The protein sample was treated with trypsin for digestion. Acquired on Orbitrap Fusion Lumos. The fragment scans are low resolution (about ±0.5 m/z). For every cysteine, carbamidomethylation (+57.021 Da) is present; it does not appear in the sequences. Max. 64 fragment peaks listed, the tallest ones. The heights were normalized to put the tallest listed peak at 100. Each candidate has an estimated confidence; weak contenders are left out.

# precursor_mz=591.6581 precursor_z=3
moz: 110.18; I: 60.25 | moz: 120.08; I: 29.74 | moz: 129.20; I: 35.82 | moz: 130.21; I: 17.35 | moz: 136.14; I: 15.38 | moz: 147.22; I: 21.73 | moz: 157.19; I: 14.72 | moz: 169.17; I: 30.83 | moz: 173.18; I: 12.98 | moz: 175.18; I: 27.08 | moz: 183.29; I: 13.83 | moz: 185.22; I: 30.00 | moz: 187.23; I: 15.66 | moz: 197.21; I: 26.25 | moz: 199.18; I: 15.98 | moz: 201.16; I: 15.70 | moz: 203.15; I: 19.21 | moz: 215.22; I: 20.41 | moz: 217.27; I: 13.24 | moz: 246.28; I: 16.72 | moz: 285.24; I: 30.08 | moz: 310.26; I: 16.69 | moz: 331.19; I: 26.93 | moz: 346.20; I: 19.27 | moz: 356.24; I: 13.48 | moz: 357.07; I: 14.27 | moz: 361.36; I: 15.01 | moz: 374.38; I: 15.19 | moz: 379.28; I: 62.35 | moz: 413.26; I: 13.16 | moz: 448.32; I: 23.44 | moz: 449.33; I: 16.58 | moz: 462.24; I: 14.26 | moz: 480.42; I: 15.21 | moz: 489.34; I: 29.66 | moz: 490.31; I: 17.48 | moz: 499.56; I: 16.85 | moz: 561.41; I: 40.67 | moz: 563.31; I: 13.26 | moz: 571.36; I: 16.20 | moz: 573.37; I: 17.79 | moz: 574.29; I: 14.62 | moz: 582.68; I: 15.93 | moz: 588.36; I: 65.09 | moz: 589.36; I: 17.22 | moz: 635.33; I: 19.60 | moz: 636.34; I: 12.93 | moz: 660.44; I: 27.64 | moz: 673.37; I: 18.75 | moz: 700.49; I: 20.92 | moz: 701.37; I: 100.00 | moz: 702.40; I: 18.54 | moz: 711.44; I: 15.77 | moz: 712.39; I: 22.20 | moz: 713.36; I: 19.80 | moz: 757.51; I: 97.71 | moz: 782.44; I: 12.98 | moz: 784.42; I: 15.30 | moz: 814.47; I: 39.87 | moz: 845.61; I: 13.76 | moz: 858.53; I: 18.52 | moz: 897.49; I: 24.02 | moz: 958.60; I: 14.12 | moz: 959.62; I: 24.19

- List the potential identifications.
  FHGDMLLTTPVISTLK (almost certain)

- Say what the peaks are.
  110.18: H immonium; 129.20: y(1)-H2O+; 147.22: y(1)+; 285.24: b(2)+; 361.36: y(3)+; 379.28: y(7)++; 448.32: y(4)+; 480.42: y(9)++; 561.41: y(5)+; 588.36: b(5)+; 589.36: b(5)+ 13C; 660.44: y(6)+; 673.37: a(6)+; 701.37: b(6)+; 702.40: b(6)+ 13C; 757.51: y(7)+; 814.47: b(7)+; 858.53: y(8)+; 897.49: b(8)-H2O+; 959.62: y(9)+

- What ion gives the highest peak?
  Assignment for m/z 701.37: b(6)+, i.e. the first 6 residues (FHGDML), charge 1+.

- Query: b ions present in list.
  b2, b5, b6 and b7.

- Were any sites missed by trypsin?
  Count: 0.